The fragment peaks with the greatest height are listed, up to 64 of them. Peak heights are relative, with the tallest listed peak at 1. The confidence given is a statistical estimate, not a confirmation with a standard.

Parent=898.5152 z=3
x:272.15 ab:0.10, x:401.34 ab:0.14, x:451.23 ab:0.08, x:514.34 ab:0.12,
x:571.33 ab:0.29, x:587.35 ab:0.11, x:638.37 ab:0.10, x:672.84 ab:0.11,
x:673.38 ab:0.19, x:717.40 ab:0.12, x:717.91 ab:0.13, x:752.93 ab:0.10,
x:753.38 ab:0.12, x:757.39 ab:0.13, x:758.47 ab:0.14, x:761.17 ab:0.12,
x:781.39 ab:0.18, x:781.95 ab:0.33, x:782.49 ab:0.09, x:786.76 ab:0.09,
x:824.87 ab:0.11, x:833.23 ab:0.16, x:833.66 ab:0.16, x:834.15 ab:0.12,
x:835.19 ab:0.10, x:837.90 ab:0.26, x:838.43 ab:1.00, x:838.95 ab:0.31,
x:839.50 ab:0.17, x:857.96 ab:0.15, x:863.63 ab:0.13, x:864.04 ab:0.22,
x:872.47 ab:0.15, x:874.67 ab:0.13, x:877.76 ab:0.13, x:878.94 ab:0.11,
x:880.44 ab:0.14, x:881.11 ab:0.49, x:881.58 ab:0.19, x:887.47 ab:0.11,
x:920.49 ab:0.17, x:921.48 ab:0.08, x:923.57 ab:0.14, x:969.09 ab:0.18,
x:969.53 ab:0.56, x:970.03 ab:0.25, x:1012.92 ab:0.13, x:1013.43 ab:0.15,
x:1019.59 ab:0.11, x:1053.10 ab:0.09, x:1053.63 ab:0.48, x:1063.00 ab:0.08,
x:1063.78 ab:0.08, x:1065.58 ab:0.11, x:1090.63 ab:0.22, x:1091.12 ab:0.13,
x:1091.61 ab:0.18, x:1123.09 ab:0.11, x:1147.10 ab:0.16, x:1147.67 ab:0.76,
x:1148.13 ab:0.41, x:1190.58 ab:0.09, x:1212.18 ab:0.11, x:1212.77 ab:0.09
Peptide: (tmtpro)-YAVPLGITATAAAGLVYSVGIEPR - 0.90
Modifications: a TMTpro tag on the N-terminus | Explained intensity: 30% | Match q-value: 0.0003 | Taxon: Streptomyces formicae | Order not fixed by the main ion series: Y1-V3, P4-L5, G6-I7, T8-A9, T10-G14, P23-R24
Assigned peaks: 272.15 is y2, 401.34 is y3, 514.34 is y4, 571.33 is y5, 638.37 is b3, 717.40 is b12++ or b4-H2O, 757.39 is y7, 781.39 is b14++, 837.90 is b15++, 838.95 is y17++, 887.47 is b16++ or b6-H2O, 920.49 is y8, 921.48 is y8 13C, 923.57 is y19++, 969.53 is b17++, 1012.92 is b18++, 1019.59 is y9, 1090.63 is b20++, 1147.10 is b21++, 1190.58 is b9

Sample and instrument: The sample comes from Streptomyces formicae. Sample details: material: whole-cell biomass; medium: SFM agar; time: 5 days growth. Digest: trypsin. Instrument: Orbitrap Eclipse (fragmentation by CID). Fragment masses are of low resolution, good to about 0.5 m/z.